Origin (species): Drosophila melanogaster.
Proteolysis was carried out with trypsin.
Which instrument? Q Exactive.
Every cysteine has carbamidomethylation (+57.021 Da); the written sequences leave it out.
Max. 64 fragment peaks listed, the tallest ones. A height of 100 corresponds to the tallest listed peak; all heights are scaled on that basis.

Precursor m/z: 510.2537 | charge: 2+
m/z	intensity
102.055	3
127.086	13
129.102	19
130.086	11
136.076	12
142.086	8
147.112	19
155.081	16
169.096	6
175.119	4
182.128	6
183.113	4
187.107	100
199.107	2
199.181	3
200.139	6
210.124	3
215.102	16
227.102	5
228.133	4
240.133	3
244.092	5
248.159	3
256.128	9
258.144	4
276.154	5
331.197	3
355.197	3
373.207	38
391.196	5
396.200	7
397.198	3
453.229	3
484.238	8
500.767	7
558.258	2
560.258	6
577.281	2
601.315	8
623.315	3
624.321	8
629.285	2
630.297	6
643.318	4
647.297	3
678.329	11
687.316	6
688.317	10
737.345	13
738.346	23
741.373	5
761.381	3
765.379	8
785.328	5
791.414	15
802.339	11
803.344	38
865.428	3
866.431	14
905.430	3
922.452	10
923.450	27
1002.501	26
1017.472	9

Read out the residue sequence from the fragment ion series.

The precursor ion (m/z 510.2537, charge 2+) has a neutral mass of 1018.493 Da.

The y-ion series, read from the C-terminus, with a start of 19.018 (water plus a proton):
y1 147.112: +128.094 = K
y2 276.154: +129.042 = E
y3 373.207: +97.053 = P
y5 601.315: +228.108 = a gap that fits D + L/I, or E + V, or M + P (order open)
y7 865.428: +264.113 = a gap that fits T + Y (order open)
y8 922.452: +57.024 = G
Intact peptide (MH+) less the final y ion: 97.05 = P

b-ion ladder, read starting at the N-terminus, from a single proton (1.007):
b2 155.081: +154.074 = a gap that fits G + P (order open)
b3 256.128: +101.047 = T
b? 647.297: +391.169 = a stretch of undetermined residues
Last b ion to MH+ minus water: 354.19 = a stretch of undetermined residues

Joining the ladders at b 256.128 and y 601.315: 163.06 = Y

What the steps support is PGTY(228.108 Da)PEK; they leave the rest open.

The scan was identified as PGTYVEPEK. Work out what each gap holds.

228.108 Da is VE, whose residues add up to 228.111.
Its calculated mass is 1018.497 Da, and the precursor gives 1018.493.

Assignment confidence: 99%
Explained peaks: 373.207 is y3; 147.112 is y1; 129.102 is y1-H2O; 155.081 is b2; 127.086 is a2; 136.076 is Imm-Y; 130.086 is y1-NH3; 922.452 is y8; 256.128 is b3; 484.238 is y4-H2O; 601.315 is y5; 276.154 is y2; 258.144 is y2-H2O; 228.133 is a3; 905.430 is y8-NH3; 102.055 is Imm-E; 647.297 is b6; 865.428 is y7; 355.197 is y3-H2O; 629.285 is b6-H2O